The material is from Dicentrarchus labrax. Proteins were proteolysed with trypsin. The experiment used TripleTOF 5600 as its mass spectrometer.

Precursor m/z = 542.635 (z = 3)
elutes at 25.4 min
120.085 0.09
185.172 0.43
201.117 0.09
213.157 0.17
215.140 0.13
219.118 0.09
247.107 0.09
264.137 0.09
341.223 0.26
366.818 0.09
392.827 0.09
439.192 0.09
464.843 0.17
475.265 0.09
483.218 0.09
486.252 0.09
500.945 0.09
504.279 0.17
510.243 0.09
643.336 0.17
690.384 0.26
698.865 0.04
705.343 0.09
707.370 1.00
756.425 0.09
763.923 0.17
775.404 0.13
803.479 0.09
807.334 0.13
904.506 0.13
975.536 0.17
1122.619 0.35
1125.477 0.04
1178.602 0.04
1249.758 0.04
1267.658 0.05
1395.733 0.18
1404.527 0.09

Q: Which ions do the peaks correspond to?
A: y7 (690.384) | y9 (904.506) | y10 (975.536) | y12(2+) (643.336) | y13(2+) (707.370) | y14(2+) (763.923) | b2 (213.157) | b3 (341.223) | b4 (504.279) | b10 (1122.619) | y12-H2O (1267.658) | y13-H2O (1395.733) | y13-NH3(2+) (698.865) | int. TI (215.140)

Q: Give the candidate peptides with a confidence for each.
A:
1. VIQYFATISVGGDKK (99%)

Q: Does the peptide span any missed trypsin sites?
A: Total missed: 1 (after K14).